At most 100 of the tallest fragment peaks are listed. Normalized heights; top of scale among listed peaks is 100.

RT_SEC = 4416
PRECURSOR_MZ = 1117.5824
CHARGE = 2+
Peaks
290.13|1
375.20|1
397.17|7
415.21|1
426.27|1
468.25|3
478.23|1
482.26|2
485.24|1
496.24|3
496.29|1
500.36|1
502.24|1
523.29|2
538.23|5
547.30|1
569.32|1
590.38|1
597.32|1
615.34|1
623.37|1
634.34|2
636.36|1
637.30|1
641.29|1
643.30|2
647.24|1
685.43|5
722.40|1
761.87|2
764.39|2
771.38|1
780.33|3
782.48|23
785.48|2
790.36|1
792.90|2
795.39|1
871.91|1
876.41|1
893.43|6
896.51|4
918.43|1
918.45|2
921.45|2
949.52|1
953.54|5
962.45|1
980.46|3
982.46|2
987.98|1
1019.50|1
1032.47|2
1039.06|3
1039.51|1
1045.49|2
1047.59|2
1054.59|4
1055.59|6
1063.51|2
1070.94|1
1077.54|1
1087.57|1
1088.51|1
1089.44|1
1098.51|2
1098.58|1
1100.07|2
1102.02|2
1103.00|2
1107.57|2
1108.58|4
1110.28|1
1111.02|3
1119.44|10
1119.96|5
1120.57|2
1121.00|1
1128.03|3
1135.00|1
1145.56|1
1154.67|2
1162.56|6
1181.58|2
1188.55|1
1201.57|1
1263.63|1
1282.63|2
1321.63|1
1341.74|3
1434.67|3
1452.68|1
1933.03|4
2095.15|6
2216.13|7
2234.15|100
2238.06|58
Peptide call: ETALSLDYSTVTGNPPTGGLLK
Estimated confidence: almost certain
Close rivals: none
Chemical formula: C98H160N24O35
Calculated mass: 2233.1478 Da
Intensity explained: 48%
Backbone bonds with an ion: 11 of 21
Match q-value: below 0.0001
Species: Flavobacterium johnsoniae
Labelled peaks: 415.21 -> b4; 502.24 -> b5; 523.29 -> int. PPTGGL; 597.32 -> b6-H2O; 615.34 -> b6; 685.43 -> y7; 782.48 -> y8; 893.43 -> b8; 896.51 -> y9; 953.54 -> y10; 962.45 -> b9-H2O; 980.46 -> b9; 1054.59 -> y11; 1055.59 -> y11 M+1; 1063.51 -> b10-H2O; 1108.58 -> precursor-H2O++; 1162.56 -> b11-H2O; 1263.63 -> b12-H2O; 1341.74 -> y14; 1434.67 -> b14-H2O; 1452.68 -> b14; 1933.03 -> y19; 2234.15 -> precursor

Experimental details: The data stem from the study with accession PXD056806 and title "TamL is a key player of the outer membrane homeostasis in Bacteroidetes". Sample species: Flavobacterium johnsoniae. The sample: medium: CYE medium. Protease for the digest: trypsin. Mass spectrometer used: timsTOF Pro.